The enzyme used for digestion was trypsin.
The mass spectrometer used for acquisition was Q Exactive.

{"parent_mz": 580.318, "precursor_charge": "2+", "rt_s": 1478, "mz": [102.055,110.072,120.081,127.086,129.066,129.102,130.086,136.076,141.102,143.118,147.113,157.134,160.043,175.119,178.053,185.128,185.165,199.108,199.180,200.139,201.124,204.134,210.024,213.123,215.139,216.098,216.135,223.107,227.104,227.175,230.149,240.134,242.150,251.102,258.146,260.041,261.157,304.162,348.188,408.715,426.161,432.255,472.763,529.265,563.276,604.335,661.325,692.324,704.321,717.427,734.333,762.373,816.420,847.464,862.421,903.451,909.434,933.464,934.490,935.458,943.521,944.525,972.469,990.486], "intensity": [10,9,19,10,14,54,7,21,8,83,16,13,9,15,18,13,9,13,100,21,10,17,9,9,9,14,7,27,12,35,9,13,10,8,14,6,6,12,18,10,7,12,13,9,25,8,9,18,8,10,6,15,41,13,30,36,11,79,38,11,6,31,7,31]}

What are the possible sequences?
1. IIAGLESQSGGK, almost certain

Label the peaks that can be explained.
147.113 -> y1 | 204.134 -> y2 | 261.157 -> y3 | 348.188 -> y4 | 563.276 -> y6 | 692.324 -> y7 | 862.421 -> y9 | 933.464 -> y10 | 227.175 -> b2 | 129.102 -> y1-H2O | 130.086 -> y1-NH3 | 199.180 -> a2 | 242.150 -> internal IAG | 102.055 -> E immonium